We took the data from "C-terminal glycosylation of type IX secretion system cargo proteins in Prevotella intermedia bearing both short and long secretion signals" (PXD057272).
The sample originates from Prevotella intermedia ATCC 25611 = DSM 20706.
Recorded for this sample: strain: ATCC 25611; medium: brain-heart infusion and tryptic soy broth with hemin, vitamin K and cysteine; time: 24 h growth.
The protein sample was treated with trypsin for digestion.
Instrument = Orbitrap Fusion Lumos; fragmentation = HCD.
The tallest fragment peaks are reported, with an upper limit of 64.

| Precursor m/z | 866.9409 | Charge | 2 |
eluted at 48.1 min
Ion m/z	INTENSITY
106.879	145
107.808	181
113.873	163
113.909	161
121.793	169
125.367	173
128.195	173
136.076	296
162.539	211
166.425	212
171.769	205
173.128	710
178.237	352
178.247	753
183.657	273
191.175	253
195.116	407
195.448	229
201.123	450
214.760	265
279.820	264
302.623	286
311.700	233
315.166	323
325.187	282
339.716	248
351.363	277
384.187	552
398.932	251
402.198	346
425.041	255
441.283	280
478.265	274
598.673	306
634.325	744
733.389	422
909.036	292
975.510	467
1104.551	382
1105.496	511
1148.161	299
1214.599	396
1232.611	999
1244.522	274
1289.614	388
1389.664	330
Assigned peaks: 173.128 -> a_2; 201.123 -> b_2; 315.166 -> b_3; 384.187 -> b_4-H2O; 402.198 -> b_4; 634.325 -> y_5; 733.389 -> y_6; 975.510 -> y_8; 1104.551 -> y_9; 1214.599 -> y_10-H2O; 1232.611 -> y_10
Possible sequences: {"SLNSVQEELVEQMVK": "confident, 99%"}
Chemical formula: C73H125N19O27S
Precursor error: -2.3 ppm
Explained intensity: 37%
Bond coverage: 8 of 14
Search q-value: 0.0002
Measured neutral mass: 1731.867 Da